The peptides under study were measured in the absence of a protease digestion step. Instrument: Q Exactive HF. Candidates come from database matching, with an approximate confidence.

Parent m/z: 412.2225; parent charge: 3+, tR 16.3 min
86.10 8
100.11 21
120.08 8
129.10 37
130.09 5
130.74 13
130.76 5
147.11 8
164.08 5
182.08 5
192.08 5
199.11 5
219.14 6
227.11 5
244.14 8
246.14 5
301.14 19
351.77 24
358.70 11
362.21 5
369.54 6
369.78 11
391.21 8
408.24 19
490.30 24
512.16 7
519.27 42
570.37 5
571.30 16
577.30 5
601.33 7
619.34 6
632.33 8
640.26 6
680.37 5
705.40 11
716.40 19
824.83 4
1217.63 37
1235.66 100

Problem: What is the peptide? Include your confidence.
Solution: SRFQPENTKK
How sure: high, 99%

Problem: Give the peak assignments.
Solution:
- y1, 147.11
- y4, 490.30
- y5, 619.34
- y6, 716.40
- y6^2, 358.70
- b2, 244.14
- b3, 391.21
- b4, 519.27
- y1-H2O, 129.10
- y1-NH3, 130.09
- y5-H2O, 601.33
- b2-NH3, 227.11
- imm(F), 120.08

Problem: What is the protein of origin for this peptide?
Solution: Glia-derived nexin (SERPINE2, P07093), residues 195 to 204.

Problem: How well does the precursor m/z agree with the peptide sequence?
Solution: m/z calculated: 412.2228. Resulting error: -0.7 ppm.

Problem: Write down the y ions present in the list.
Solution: y1, y4, y5 and y6.